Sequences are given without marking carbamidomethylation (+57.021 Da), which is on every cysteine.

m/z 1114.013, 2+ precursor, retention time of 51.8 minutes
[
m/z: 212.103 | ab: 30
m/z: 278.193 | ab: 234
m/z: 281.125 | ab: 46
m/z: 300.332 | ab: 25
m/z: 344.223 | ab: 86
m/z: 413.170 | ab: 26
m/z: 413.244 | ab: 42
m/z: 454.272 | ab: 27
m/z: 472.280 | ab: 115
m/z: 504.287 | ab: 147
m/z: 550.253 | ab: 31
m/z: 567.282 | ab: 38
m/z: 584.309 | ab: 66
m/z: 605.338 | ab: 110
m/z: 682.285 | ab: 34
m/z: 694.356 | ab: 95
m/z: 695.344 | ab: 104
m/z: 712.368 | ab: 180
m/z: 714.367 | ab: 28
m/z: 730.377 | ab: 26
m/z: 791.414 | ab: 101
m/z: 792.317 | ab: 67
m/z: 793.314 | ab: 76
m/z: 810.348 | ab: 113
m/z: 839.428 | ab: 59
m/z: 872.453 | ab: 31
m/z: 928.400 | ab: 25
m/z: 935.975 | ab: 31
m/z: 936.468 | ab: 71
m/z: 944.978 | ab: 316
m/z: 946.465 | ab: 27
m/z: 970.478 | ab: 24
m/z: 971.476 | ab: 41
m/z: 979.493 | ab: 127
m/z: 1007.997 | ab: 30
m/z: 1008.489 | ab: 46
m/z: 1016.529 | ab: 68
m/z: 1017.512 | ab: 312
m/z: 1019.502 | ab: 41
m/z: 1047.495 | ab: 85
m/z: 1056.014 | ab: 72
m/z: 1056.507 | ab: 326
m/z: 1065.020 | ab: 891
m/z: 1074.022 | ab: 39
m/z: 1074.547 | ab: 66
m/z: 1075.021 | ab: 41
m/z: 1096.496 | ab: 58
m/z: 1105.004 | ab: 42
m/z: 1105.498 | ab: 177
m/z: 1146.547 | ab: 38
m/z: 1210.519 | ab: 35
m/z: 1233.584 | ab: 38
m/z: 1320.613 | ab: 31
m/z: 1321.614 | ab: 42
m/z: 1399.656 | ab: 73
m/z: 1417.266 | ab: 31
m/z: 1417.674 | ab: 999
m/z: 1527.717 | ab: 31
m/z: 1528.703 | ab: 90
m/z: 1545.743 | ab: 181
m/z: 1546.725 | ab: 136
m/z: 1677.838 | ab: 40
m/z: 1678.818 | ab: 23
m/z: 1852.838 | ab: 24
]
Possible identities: {"NGS[+79.9663]PNK[+4.0251]QPSSEPEWTPEPR[+6.0201]": 0.99}
Calculated mass: 2225.9988 Da
Bond coverage: 12 of 18
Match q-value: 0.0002
Protein: Protein PRRC2B (PRRC2B, Q5JSZ5)
Residues: 905-923
Species: Homo sapiens
Order not shown by the fragments: N1-S3, P4-N5, P12-E13, P16-E17, P18-R19
Peak assignments: 278.193 y2, 504.287 y4, 605.338 y5, 791.414 y6, 1017.512 y8, 1146.547 y9, 1233.584 y10, 1320.613 y11, 1417.674 y12, 1545.743 y13, 1677.838 y14, 839.428 y14²⁺, 944.978 y16²⁺, 682.285 b6, 810.348 b7, 1210.519 b11, 1399.656 y12-H2O, 1527.717 y13-H2O, 1528.703 y13-NH3, 935.975 y16-H2O²⁺, 936.468 y16-NH3²⁺, 979.493 y17-H3PO4²⁺, 1007.997 y18-H3PO4²⁺, 584.309 b6-H3PO4, 712.368 b7-H3PO4, 793.314 b7-NH3, 1065.020 p-H3PO4²⁺, 1105.004 p-H2O²⁺, 1105.498 p-NH3²⁺, 212.103 int PN, 344.223 int PNK[+4.0251], 472.280 int PNK[+4.0251]Q, 1008.489 y18-H3PO4²⁺ iso1, 1321.614 y11 iso1

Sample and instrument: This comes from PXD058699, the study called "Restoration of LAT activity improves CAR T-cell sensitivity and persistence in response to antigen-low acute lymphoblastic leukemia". The origin of the sample is Homo sapiens. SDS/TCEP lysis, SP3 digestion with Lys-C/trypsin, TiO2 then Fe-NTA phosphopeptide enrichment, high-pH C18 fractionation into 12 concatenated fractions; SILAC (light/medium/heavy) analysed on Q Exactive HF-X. Conditions of this sample: strain: Jurkat (CD22BBz CAR clone) co-incubated with NALM6; material: cells; time: 15 min co-incubation; extract: phosphopeptides (TiO2 and Fe-NTA enrichment); fraction: high pH fraction 11. Digestion was done with trypsin. MS/MS on Q Exactive HF-X, fragmentation by HCD.